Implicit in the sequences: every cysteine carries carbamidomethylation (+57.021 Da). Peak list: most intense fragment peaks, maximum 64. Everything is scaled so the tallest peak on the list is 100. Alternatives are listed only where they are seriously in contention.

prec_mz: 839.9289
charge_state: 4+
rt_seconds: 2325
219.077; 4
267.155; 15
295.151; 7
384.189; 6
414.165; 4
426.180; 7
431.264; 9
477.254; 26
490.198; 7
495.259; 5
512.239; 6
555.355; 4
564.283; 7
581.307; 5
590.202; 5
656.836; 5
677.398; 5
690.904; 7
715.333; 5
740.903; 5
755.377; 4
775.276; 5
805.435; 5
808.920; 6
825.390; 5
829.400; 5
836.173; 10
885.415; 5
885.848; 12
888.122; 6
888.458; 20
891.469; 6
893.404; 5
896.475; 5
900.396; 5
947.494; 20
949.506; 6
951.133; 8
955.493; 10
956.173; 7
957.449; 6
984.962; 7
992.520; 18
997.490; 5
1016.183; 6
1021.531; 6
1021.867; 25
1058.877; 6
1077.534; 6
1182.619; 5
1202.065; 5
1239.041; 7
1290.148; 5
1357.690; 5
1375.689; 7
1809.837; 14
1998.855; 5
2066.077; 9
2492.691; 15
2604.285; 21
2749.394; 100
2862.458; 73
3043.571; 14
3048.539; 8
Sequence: FFSLLSGSLN(+0.98)SHGLELNADILGTDKINSGAHK (0.25) or FFSLLSGSLNSHGLELN(+0.98)ADILGTDKINSGAHK (0.10)
Positional isomers that this scan does not fully resolve.
Neutral mass: 3355.686 Da
Fragment annotation, assuming the first: 564.28 [y11++] | 2066.08 [y20] | 888.12 [y26+++] | 2749.39 [y27] | 2862.46 [y28] | 992.52 [y29+++] | 1021.53 [y30+++] | 495.26 [b4] | 477.25 [b4-H2O]

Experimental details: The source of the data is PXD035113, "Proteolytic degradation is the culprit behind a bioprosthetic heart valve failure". Organism of origin: Homo sapiens. Enzyme used for proteolysis: trypsin. The measurements were made on maXis.